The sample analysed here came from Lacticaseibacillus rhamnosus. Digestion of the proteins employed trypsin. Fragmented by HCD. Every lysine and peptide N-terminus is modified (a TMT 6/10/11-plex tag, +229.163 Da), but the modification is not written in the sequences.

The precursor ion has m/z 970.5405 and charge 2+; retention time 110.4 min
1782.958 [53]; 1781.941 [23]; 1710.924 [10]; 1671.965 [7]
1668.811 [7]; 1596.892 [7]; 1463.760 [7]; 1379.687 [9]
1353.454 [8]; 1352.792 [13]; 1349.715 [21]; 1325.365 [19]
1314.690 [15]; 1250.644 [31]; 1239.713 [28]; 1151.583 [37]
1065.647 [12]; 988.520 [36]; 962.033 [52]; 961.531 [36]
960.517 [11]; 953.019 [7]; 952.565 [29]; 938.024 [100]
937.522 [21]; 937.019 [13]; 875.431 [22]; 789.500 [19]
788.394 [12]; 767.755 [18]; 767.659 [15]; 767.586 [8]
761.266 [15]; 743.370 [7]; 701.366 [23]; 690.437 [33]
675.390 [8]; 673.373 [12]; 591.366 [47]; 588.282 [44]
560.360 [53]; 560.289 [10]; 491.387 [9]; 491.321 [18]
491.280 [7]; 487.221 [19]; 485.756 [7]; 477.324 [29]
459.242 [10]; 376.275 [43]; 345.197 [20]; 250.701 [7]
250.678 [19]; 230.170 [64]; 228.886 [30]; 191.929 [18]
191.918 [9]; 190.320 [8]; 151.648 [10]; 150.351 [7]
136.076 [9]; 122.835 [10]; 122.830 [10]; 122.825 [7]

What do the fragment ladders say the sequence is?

A precursor at m/z 970.5405 with charge 2+ means a neutral mass of 1939.066 Da.

Take water plus a proton (19.018) as the start and read the y series from the C-terminus:
y1 376.275: +357.257 = K(+229.16)
y2 477.324: +101.049 = T
y3 591.366: +114.042 = N
y4 690.437: +99.071 = V
y5 789.500: +99.063 = V
y6 952.565: +163.065 = Y
y7 1065.647: +113.082 = L/I
y9 1239.713: +174.066 = a gap that fits A + C, or S + S (order open)
y10 1352.792: +113.079 = L/I
The gap from the last y ion to the whole peptide (MH+) is 587.28, which corresponds to residues left unassigned

For the b series, read from the N-terminus and start from a proton (1.007):
b1 345.197: +344.190 = D with the terminal +229.16
b2 459.242: +114.045 = N
b3 588.282: +129.040 = E
b4 701.366: +113.084 = L/I
b5 788.394: +87.028 = S
b6 875.431: +87.037 = S
b7 988.520: +113.089 = L/I
b8 1151.583: +163.063 = Y
b9 1250.644: +99.061 = V
b10 1349.715: +99.071 = V
b11 1463.760: +114.045 = N
Delta (MH+ - H2O - last b): 458.30 = a gap that fits K(+229.16) + T (order open)

Matched peptide: DNEISSLYVVNTK. Calculated mass: 1939.067 Da. The masses do not tell L from I, so that choice is not read from the ladders.

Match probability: 99%
Annotated peaks: 136.076 [Imm-Y] | 230.170 [tag ion] | 345.197 [b1+] | 376.275 [y1+] | 459.242 [b2+] | 477.324 [y2+] | 560.289 [a3+] | 588.282 [b3+] | 591.366 [y3+] | 673.373 [a4+] | 690.437 [y4+] | 701.366 [b4+] | 788.394 [b5+] | 789.500 [y5+] | 875.431 [b6+] | 952.565 [y6+] | 960.517 [a7+] | 961.531 [parent-H2O++] | 962.033 [parent-NH3++] | 988.520 [b7+] | 1065.647 [y7+] | 1151.583 [b8+] | 1239.713 [y9+] | 1250.644 [b9+] | 1349.715 [b10+] | 1352.792 [y10+] | 1463.760 [b11+]